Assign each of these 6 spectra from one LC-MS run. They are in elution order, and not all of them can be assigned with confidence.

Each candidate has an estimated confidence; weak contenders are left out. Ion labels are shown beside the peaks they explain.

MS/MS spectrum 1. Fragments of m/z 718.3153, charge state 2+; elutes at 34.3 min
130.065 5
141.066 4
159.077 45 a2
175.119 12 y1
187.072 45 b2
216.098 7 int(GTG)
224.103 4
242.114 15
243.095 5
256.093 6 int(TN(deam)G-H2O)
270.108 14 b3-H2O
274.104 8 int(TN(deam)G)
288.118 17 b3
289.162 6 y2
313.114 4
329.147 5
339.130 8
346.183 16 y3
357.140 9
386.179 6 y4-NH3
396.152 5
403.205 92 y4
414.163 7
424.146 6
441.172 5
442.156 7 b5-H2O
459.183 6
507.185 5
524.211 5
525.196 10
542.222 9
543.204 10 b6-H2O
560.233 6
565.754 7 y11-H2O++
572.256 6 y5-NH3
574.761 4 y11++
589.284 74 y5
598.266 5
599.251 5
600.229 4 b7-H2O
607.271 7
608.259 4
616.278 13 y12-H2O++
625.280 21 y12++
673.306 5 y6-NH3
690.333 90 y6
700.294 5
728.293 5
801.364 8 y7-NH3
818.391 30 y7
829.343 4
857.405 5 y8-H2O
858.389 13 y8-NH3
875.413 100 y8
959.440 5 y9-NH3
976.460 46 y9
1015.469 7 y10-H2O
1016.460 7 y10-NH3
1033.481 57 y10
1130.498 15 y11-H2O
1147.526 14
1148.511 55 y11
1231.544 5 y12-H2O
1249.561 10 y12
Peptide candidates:
- DATN(deam)GTGQTWGGNR | possible, 55%
- DATNGTGQTWGGNR with an M+1 precursor | possible, 40%

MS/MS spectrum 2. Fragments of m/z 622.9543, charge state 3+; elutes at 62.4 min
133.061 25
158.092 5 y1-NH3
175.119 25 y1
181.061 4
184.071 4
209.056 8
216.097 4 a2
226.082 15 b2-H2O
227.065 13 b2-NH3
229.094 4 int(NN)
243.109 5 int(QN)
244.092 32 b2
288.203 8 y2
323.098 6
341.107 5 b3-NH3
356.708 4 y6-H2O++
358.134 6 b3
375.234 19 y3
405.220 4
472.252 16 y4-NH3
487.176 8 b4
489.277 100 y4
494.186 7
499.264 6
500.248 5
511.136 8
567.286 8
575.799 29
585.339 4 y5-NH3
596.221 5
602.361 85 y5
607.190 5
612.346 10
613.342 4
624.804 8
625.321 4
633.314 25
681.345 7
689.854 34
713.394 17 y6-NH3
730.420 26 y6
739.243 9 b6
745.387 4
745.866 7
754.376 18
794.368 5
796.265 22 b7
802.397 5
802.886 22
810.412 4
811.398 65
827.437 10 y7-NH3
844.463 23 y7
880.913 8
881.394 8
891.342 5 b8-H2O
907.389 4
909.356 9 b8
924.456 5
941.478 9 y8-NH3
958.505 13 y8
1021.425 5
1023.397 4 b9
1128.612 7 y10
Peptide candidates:
- DQNEIDGLNNQINSLR, carrying an aluminium ion in place of three protons (+23.958 Da) at an undetermined site | probable, 90%

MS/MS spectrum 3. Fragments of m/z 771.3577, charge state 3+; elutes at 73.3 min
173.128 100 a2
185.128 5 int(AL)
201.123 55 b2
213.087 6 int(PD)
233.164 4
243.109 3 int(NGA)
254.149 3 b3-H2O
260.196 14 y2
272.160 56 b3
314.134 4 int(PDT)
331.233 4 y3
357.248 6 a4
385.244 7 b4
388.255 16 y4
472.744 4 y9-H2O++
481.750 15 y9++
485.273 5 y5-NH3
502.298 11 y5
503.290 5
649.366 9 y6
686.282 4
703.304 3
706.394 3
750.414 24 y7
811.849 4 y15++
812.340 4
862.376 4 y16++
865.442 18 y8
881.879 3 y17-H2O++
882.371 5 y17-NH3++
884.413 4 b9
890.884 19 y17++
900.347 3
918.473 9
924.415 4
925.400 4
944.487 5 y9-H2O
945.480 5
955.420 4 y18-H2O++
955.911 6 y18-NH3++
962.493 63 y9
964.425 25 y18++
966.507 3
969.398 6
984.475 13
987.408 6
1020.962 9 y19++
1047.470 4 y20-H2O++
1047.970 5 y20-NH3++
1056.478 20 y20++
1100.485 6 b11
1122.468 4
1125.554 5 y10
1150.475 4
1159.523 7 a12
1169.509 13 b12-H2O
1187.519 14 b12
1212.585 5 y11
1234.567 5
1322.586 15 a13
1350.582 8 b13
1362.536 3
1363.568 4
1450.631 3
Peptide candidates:
- TVALFGTGDSESYPDTFNGALK, carrying a sodium ion in place of a proton (+21.982 Da) at an undetermined site | probable, 90%

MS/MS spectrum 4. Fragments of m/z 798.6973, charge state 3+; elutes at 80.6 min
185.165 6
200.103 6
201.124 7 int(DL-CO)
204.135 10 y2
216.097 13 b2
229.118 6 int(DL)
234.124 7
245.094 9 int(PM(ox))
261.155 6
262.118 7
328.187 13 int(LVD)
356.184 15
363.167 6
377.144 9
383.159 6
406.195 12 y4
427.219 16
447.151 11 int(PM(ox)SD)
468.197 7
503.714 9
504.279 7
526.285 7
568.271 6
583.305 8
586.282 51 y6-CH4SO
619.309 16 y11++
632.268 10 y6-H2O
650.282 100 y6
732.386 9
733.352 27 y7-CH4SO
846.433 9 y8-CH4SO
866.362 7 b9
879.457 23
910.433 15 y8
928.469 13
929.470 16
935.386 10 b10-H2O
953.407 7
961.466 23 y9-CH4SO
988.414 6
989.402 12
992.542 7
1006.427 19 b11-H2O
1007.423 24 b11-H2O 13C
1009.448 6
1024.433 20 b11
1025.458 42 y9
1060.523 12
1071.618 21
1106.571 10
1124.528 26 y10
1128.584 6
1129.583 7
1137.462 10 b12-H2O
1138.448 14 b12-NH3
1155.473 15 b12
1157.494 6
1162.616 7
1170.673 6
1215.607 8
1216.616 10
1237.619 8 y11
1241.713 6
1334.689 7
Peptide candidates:
- NTTGSGYNASAMLVDLFPM(ox)SDGK with an M+2 precursor | probable, 95%

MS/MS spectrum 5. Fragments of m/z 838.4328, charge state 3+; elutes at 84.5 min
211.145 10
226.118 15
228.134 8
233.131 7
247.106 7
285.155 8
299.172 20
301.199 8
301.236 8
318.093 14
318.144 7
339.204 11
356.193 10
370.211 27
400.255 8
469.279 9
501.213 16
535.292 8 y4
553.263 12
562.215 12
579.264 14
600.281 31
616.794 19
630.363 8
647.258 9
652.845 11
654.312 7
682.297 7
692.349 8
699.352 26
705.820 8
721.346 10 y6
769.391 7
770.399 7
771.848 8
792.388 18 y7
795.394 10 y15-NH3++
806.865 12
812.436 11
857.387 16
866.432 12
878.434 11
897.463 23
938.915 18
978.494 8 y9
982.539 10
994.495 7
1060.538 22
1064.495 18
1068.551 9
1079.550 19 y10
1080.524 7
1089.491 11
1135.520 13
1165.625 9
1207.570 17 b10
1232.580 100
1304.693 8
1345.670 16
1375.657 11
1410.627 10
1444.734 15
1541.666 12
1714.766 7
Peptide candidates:
- ILQQYPYDADIITSVAADLM(ox)QK with an M+1 precursor | likely, 80%

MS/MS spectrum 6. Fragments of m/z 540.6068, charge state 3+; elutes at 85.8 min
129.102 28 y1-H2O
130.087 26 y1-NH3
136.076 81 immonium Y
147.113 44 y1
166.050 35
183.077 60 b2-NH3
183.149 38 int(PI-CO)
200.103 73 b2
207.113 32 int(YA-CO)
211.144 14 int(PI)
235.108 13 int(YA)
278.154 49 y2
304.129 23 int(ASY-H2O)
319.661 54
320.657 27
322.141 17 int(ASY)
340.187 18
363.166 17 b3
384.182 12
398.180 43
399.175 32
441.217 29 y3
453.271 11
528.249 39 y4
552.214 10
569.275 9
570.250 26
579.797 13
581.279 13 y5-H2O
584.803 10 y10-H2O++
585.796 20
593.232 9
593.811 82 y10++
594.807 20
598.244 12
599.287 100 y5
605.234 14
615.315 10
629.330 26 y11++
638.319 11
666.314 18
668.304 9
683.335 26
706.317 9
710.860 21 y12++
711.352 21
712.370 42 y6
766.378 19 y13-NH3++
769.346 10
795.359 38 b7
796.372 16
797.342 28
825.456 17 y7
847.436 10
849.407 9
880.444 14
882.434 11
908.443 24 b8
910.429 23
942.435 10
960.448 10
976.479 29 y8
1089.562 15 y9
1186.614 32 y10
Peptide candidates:
- AQYAPIELIASYMK + a sodium ion in place of a proton (+21.982 Da) (site open) | probable, 90%

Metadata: Sample origin: Segatella baroniae B14. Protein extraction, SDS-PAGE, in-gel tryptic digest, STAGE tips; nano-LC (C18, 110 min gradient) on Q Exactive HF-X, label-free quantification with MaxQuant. Experimental condition: strain: B14; material: cells; medium: M2-B. Digestion protease: trypsin. Fragmentation | HCD.